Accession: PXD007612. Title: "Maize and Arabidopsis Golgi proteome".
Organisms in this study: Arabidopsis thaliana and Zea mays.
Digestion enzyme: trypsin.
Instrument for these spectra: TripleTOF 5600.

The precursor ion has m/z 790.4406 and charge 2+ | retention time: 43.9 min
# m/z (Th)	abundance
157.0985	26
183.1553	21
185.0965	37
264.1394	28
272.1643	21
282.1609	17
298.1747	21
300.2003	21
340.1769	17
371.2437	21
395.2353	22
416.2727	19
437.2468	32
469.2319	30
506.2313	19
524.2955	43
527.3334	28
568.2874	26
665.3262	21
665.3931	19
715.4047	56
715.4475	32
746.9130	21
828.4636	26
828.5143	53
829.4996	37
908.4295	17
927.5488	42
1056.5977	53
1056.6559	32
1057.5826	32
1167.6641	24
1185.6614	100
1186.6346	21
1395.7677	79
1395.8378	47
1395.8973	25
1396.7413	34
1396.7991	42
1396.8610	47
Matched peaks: 272.1643: y2; 371.2437: y3; 527.3334: y5; 715.4047: y7; 828.5143: y8; 927.5488: y9; 1056.5977: y10; 1185.6614: y11; 1395.7677: y13; 746.9130: y14²⁺; 185.0965: b2; 395.2353: b4; 1167.6641: y11-H2O; 264.1394: b3-H2O; 157.0985: a2; 469.2319: internal PIEE
Possible peptides:
#1 SPPIEEVISTGVVPR, 99%
Mods: none
Calculated mass: 1578.8617 Da
Precursor error: +3.1 ppm
Intensity explained: 49%
Bonds covered: 10 of 14
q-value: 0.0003